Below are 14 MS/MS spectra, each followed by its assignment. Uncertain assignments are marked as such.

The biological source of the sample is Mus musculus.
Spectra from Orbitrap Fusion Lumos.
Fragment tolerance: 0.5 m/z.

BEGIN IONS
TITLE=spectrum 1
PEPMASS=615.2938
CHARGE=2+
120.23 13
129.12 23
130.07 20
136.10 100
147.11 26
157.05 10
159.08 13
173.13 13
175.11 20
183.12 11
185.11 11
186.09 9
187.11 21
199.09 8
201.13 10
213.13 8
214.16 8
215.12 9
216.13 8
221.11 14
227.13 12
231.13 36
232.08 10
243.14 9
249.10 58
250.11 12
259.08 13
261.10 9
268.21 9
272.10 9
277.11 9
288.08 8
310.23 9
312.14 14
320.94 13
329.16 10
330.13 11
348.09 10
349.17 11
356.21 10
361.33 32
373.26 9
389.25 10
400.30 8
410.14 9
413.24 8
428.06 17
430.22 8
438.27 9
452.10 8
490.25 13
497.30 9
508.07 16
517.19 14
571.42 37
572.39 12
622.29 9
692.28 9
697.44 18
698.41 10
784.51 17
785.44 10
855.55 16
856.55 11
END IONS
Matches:
* EFASGS[Phospho]PLTLK [0.90]
* EFAS[Phospho]GSPLTLK [0.10]
Theoretical neutral mass: 1228.5741 Da; Protein match: Protein unc-79 homolog (Unc79, Q0KK59); Residues whose order the peaks leave open: E1-F2, S4-S6, P7-L8, T9-L10
What each peak is, taking the likeliest candidate:
ion	m/z
immonium F	120.23
y1-H2O+	129.12
y1+	147.11
a2+	249.10
b2-H2O+	259.08
b2+	277.11
b3-H2O+	330.13
b3+	348.09
y3+	361.33
y5+	571.42
y5+ iso1	572.39
y7-H3PO4+	697.44
y7-H3PO4+ iso1	698.41
y8-H3PO4+	784.51
y8-H3PO4+ iso1	785.44
y9-H3PO4+	855.55
y9-H3PO4+ iso1	856.55

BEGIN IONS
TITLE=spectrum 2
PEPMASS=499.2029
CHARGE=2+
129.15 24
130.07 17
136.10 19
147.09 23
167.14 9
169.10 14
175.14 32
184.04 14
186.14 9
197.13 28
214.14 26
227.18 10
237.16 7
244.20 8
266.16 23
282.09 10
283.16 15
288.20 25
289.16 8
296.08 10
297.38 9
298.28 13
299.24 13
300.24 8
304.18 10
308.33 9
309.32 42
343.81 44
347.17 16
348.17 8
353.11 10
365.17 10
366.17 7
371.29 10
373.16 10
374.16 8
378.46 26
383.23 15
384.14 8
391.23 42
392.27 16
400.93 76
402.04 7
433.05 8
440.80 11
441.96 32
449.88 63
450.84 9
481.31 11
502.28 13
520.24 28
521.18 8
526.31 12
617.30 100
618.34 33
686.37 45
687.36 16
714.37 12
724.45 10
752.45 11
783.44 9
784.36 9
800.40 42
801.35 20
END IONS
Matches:
* VNS[Phospho]PESER [0.99]
Theoretical neutral mass: 996.3914 Da; Protein match: Tau-tubulin kinase 1 (Ttbk1, Q6PCN3); Residues whose order the peaks leave open: V1-N2
What each peak is:
ion	m/z
y1+	175.14
a2+	186.14
b2-NH3+	197.13
b2+	214.14
b3-H3PO4+	283.16
y2+	304.18
y5++	309.32
y6-H3PO4++	343.81
a3+	353.11
y3-H2O+	373.16
y3+	391.23
y7-H3PO4++	400.93
y4-H2O+	502.28
y4+	520.24
y4+ iso1	521.18
y5+	617.30
y5+ iso1	618.34
y6-H3PO4+	686.37
y6-H3PO4+ iso1	687.36
y6+	784.36
y7-H3PO4+	800.40
y7-H3PO4+ iso1	801.35

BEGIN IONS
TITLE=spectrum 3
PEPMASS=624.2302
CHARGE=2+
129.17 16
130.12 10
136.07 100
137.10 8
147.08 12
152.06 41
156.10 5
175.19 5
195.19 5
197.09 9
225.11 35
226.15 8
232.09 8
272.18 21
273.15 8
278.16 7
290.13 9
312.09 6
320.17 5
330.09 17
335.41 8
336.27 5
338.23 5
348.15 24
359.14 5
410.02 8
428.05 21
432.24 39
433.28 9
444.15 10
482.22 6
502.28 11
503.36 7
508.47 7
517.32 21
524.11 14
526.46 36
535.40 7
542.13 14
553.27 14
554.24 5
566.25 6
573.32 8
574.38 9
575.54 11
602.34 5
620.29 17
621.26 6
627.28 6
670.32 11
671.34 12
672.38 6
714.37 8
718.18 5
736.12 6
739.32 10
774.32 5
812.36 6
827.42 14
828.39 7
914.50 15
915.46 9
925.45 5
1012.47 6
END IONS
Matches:
* HSLSGS[Phospho]S[Phospho]PGMK [0.65]
* HSLS[Phospho]GSS[Phospho]PGMK [0.25]
* HSLS[Phospho]GS[Phospho]SPGMK [0.05]
Protein match: Serine/arginine repetitive matrix protein 2 (Srrm2, Q8BTI8)
What each peak is, taking the likeliest candidate:
ion	m/z
y1-H2O+	129.17
y1+	147.08
a2+	197.09
b2+	225.11
y2+	278.16
b3-H2O+	320.17
y3+	335.41
b3+	338.23
y4+	432.24
y4+ iso1	433.28
b5+	482.22
b10-H3PO4++	502.28
precursor-H3PO4++	575.54
b7-H3PO4+	718.18
y8-H3PO4+	812.36
y9-H3PO4+	925.45
y10-H3PO4+	1012.47

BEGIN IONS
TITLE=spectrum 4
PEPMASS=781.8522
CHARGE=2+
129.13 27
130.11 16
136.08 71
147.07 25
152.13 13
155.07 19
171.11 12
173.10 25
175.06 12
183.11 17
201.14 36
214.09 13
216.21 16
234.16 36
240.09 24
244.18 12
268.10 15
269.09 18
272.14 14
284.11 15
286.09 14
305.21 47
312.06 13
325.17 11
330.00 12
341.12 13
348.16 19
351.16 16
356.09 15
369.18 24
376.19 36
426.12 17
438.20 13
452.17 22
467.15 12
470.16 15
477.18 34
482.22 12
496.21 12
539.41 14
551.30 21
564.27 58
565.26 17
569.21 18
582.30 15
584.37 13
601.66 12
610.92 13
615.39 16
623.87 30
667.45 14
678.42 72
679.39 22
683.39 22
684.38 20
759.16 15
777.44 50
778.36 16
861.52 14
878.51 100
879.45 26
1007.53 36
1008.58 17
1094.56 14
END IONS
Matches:
* LSTS[Phospho]SETVNSTAASK [0.45]
* LST[Phospho]SSETVNSTAASK [0.40]
* LS[Phospho]TSSETVNSTAASK [0.10]
Protein match: Neuronal tyrosine-phosphorylated phosphoinositide-3-kinase adapter 2 (Nyap2, Q8BM65)
What each peak is, taking the likeliest candidate:
ion	m/z
y1-H2O+	129.13
y1+	147.07
a2+	173.10
b2-H2O+	183.11
b2+	201.14
y2+	234.16
b3-H2O+	284.11
y3+	305.21
y4+	376.19
y5+	477.18
y6+	564.27
y6+ iso1	565.26
y7+	678.42
y7+ iso1	679.39
y8+	777.44
y8+ iso1	778.36
y9+	878.51
y9+ iso1	879.45
y10+	1007.53
y10+ iso1	1008.58
y11+	1094.56

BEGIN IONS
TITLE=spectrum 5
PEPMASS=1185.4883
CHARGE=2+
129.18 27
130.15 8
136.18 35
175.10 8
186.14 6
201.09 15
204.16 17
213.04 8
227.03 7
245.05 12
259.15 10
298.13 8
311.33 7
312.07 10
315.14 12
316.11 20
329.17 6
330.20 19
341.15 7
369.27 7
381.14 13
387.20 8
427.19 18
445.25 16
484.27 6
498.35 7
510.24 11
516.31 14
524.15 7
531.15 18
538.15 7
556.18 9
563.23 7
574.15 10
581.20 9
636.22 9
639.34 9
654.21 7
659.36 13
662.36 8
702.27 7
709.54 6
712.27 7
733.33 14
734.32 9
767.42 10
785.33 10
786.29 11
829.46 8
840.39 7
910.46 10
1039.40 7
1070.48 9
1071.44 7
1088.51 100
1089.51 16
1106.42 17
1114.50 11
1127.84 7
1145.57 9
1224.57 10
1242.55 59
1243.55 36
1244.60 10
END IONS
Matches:
* EDAEEQTVKPGPEEAMS[Phospho]EEGK [0.99]
Theoretical neutral mass: 2368.9618 Da; Protein match: Microtubule-associated protein 1A (Map1a, Q9QYR6); Residues whose order the peaks leave open: E1-D2, T7-P10, G11-E19, G20-K21
What each peak is:
ion	m/z
y1-H2O+	129.18
y2-H2O+	186.14
y2+	204.16
b2-H2O+	227.03
b2+	245.05
b3-H2O+	298.13
y3-H2O+	315.14
b3+	316.11
b4-H2O+	427.19
b4+	445.25
y5-H3PO4+	531.15
b5-H2O+	556.18
b5+	574.15
y6-H3PO4+	662.36
b6+	702.27
y7-H3PO4+	733.33
y7-H3PO4+ iso1	734.32
b7-H2O+	785.33
b7-NH3+	786.29
y10-H3PO4+	1088.51
y11-H3PO4+	1145.57
y12-H3PO4+	1242.55
y11+	1243.55
y11+ iso1	1244.60

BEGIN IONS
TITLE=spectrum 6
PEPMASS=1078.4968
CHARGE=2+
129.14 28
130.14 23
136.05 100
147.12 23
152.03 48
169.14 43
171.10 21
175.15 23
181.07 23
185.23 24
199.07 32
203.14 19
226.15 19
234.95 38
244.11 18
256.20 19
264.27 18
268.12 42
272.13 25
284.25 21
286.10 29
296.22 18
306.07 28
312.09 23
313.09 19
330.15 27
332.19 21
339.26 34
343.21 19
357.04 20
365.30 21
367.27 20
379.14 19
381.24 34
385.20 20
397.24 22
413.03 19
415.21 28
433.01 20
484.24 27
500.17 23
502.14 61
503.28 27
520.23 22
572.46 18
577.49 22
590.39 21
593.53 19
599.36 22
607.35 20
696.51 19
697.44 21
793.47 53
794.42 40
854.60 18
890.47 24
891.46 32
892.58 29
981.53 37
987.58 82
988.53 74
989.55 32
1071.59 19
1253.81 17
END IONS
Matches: not identified

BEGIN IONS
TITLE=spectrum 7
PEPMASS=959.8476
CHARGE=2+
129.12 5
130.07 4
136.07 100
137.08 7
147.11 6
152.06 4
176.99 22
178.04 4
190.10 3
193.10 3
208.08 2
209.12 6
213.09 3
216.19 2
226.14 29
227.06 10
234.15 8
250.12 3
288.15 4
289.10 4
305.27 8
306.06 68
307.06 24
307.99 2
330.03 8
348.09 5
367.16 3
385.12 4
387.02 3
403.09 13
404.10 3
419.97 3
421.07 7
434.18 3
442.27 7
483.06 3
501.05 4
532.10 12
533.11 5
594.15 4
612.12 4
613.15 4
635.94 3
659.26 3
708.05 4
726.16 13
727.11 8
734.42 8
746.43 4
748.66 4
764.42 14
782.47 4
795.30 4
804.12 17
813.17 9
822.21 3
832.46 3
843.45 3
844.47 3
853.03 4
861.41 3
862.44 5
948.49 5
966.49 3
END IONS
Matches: none found

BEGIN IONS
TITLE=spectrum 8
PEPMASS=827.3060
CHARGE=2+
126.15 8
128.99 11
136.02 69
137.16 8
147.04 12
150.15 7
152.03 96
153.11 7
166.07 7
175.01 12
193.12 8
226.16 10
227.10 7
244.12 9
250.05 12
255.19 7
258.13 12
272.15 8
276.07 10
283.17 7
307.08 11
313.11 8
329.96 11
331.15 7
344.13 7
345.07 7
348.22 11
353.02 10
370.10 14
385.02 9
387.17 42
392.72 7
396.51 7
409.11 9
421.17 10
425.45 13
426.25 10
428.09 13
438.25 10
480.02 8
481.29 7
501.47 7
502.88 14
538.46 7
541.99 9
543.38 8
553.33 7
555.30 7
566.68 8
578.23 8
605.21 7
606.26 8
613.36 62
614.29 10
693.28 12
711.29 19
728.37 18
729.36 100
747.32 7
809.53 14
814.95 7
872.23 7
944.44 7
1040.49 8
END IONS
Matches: unidentified

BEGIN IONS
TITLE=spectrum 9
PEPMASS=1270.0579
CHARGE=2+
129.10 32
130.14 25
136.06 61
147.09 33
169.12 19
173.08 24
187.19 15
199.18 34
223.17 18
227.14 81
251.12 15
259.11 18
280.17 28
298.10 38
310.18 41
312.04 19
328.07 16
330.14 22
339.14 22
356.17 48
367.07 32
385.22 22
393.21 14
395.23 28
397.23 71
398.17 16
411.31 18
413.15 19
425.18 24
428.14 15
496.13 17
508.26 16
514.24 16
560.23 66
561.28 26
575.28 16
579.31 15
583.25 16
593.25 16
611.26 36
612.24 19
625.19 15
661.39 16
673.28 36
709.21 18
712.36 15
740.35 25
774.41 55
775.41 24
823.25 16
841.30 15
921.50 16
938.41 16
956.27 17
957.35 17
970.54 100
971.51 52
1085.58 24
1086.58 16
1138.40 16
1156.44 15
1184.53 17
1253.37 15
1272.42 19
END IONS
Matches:
* SLPEES[Phospho]GEETDTVDPVTLYSYK [0.35]
* SLPEESGEET[Phospho]DTVDPVTLYSYK [0.30]
* SLPEESGEETDT[Phospho]VDPVTLYSYK [0.25]
* S[Phospho]LPEESGEETDTVDPVTLYSYK [0.10]
Protein match: Inter-alpha-trypsin inhibitor heavy chain H2 (Itih2, Q61703)
What each peak is, taking the likeliest candidate:
ion	m/z
y1-H2O+	129.10
immonium Y	136.06
y1+	147.09
a2+	173.08
b3-H2O+	280.17
b3+	298.10
y2+	310.18
y3+	397.23
y3+ iso1	398.17
y4+	560.23
y4+ iso1	561.28
b6-H3PO4+	625.19
y5+	673.28
y6+	774.41
y6+ iso1	775.41
y8+	970.54
y8+ iso1	971.51
y9+	1085.58
y9+ iso1	1086.58
b11-H3PO4+	1156.44
y10+	1184.53

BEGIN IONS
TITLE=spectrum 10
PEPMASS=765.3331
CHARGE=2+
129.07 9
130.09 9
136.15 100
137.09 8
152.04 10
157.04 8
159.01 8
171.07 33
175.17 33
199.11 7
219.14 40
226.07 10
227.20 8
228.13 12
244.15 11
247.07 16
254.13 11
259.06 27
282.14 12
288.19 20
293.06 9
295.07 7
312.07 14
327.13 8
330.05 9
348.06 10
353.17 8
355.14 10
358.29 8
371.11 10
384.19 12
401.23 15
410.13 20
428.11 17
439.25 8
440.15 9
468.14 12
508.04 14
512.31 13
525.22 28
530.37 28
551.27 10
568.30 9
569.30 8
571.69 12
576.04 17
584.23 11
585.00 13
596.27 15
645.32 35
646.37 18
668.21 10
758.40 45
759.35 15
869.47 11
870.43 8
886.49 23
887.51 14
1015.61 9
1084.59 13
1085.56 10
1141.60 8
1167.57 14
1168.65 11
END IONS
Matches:
* DMTS[Phospho]EQLDEILR [0.65]
* DMT[Phospho]SEQLDEILR [0.30]
Protein match: Sodium/potassium-transporting ATPase subunit alpha-2 (Atp1a2, Q6PIE5)
What each peak is, taking the likeliest candidate:
ion	m/z
y1-H2O+	157.04
y1+	175.17
a2+	219.14
b2+	247.07
y2+	288.19
b3-H2O+	330.05
b3+	348.06
y3+	401.23
y4-H2O+	512.31
y4+	530.37
y5+	645.32
y5+ iso1	646.37
y6+	758.40
y6+ iso1	759.35
y7-NH3+	869.47
y7-NH3+ iso1	870.43
y7+	886.49
y7+ iso1	887.51
y8+	1015.61
y9-H3PO4+	1084.59
y9-H3PO4+ iso1	1085.56

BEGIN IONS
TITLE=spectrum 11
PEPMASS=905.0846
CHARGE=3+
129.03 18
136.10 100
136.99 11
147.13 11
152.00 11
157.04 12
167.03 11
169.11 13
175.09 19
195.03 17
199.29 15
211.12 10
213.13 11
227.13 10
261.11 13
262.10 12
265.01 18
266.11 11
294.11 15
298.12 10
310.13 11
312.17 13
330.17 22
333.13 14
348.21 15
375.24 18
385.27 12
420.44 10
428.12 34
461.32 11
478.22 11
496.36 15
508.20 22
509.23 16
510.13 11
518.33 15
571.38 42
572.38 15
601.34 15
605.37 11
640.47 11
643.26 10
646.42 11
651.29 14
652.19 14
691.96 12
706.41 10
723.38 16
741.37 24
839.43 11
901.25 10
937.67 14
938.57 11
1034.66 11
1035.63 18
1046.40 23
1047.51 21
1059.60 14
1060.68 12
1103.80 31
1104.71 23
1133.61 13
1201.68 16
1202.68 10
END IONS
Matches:
* EPTSVSDSENIAAIPS[Phospho]PVTS[Phospho]PVLSR [0.90]
* EPTSVSDSENIAAIPS[Phospho]PVT[Phospho]SPVLSR [0.05]
Theoretical neutral mass: 2712.2296 Da; Protein match: Phospholipase DDHD1 (Ddhd1, Q80YA3); Residues whose order the peaks leave open: E1-P2, T3-S6, D7-N10, I11-A13, I14-S16, P17-V18, T19-S20, P21-V22, L23-S24
What each peak is, taking the likeliest candidate:
ion	m/z
y1+	175.09
b2+	227.13
b3-H2O+	310.13
y3+	375.24
y7++	420.44
y9++	518.33
y5+	571.38
y5+ iso1	572.38
b6+	601.34
y6-H3PO4+	640.47
b13++	651.29
y7-H3PO4+	741.37
y7+	839.43
y9+	1035.63
b10+	1046.40
y11-H3PO4+	1201.68

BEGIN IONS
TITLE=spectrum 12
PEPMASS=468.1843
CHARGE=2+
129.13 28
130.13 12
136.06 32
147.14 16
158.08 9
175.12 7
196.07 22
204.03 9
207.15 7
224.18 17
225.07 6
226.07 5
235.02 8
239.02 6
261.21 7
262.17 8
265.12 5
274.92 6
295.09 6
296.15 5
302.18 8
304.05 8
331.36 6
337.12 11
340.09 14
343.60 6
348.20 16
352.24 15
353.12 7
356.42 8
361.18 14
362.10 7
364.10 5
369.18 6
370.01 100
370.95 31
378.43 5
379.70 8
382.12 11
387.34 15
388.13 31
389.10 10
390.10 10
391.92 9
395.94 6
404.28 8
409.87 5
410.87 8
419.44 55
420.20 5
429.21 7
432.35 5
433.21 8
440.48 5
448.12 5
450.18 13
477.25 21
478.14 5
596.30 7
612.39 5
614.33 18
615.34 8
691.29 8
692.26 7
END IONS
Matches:
* GS[Phospho]PHSEGGK [0.99]
Theoretical neutral mass: 934.3546 Da; Protein match: Nuclear receptor corepressor 2 (Ncor2, Q9WU42); Residues whose order the peaks leave open: G1-P3, S5-E6
What each peak is:
ion	m/z
y1-H2O+	129.13
y1+	147.14
y2+	204.03
b3-H3PO4+	224.18
y3+	261.21
b3-H2O+	304.05
b4-H3PO4+	361.18
precursor-H3PO4++	419.44
b5-H3PO4+	448.12
y5+	477.25
y5+ iso1	478.14
y6-H2O+	596.30
y6+	614.33
y6+ iso1	615.34
b8-H3PO4+	691.29

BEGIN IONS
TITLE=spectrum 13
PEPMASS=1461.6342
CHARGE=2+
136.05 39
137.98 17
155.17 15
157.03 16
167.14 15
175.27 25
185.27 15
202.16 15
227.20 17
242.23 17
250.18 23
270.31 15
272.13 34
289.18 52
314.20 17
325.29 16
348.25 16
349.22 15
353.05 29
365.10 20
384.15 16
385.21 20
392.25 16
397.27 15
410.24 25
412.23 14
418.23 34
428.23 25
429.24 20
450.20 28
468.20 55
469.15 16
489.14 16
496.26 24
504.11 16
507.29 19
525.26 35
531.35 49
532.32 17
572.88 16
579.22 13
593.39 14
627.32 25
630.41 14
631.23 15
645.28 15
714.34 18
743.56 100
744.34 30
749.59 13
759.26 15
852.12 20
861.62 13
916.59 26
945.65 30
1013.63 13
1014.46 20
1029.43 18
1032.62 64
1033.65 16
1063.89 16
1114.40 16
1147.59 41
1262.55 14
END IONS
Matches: unassigned

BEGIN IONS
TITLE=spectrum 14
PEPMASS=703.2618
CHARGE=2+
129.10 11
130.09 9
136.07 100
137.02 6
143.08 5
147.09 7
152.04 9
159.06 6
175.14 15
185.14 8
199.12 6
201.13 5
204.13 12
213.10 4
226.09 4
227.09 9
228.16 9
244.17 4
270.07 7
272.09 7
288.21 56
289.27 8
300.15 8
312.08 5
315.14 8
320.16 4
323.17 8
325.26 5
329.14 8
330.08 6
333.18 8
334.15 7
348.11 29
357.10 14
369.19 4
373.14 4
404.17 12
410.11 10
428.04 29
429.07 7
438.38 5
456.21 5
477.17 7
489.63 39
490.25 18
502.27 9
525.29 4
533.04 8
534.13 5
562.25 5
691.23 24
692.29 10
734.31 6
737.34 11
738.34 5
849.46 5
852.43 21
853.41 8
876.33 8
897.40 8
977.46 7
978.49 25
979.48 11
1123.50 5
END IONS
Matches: none found